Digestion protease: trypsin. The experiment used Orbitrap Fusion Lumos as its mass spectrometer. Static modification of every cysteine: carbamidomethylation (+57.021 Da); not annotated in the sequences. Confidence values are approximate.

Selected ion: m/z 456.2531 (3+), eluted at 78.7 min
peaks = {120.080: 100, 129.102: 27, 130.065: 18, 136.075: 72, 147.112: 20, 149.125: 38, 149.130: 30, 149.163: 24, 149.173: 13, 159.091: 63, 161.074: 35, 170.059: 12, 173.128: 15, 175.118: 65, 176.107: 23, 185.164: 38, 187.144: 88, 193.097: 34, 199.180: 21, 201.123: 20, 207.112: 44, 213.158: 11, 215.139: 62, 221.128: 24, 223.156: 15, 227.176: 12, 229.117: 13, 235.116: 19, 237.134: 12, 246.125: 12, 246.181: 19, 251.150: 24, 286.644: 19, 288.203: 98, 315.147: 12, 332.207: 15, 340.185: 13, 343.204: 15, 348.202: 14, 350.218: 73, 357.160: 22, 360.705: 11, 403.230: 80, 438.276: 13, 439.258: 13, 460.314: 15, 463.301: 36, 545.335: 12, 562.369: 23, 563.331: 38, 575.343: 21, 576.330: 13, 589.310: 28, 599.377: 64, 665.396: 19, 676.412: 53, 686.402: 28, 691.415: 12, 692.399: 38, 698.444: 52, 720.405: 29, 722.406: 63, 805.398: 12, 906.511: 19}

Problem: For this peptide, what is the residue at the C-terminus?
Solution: The residue is arginine (R).

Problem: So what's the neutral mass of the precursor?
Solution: 1365.737 Da = 3 × (m/z − 1.00728).

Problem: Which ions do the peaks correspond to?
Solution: y2 288.203; y3 403.230; b3 350.218; y1 175.118; immonium W 159.091; a2 185.164; b4 463.301; y4 589.310; b5 562.369; y4-NH3^2 286.644; b3-H2O 332.207; b6 691.415; b2 213.158

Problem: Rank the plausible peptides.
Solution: LVHLVESWDLR
Reliability: very strong, 99%